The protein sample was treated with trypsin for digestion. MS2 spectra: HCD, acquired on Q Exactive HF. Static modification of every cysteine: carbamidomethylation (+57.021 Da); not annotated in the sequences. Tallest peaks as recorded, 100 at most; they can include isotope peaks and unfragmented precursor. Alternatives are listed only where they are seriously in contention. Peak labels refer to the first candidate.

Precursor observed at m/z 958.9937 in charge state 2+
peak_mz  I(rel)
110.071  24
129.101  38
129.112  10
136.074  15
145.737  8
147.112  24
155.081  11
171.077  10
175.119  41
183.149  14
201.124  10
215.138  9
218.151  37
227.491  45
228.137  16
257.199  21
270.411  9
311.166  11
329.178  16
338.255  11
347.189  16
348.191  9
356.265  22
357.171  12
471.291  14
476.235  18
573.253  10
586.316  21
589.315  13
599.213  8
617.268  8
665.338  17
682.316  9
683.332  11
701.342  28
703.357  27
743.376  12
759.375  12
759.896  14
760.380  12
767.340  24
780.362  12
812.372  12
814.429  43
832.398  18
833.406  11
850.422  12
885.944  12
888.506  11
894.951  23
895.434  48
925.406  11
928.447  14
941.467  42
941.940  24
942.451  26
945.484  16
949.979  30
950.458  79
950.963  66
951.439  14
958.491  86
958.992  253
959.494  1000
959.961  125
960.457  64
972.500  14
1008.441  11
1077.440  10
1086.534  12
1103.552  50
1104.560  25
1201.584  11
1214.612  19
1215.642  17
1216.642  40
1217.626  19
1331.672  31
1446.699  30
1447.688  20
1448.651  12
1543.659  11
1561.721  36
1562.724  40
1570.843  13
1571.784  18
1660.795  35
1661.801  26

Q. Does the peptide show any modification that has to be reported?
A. Negative.

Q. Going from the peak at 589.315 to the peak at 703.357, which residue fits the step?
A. With a residue mass of 114.043, asparagine (N) matches the gap of 114.042.

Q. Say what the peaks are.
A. 147.112 y1 | 218.151 y2 | 347.189 y3 | 476.235 y4 | 589.315 y5 | 703.357 y6 | 832.398 y7 | 945.484 y8 | 1103.552 y10 | 1216.642 y11 | 1331.672 y12 | 1446.699 y13 | 1561.721 y14 | 1660.795 y15 | 894.951 y16(2+) | 257.199 b2 | 356.265 b3 | 471.291 b4 | 586.316 b5 | 701.342 b6 | 814.429 b7 | 972.500 b9 | 1214.612 b11 | 850.422 b15(2+) | 885.944 b16(2+) | 129.101 y1-18 | 201.124 y2-17 | 329.178 y3-18 | 928.447 y8-17 | 1086.534 y10-17 | 338.255 b3-18 | 683.332 b6-18 | 949.979 precursor-18(2+) | 958.992 precursor(2+) | 215.138 TI internal | 833.406 y7+i | 1104.560 y10+i | 1562.724 y14+i | 1661.801 y15+i

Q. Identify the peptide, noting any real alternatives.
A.
#1 KKVDDDLGTIENLEEAK [0.99]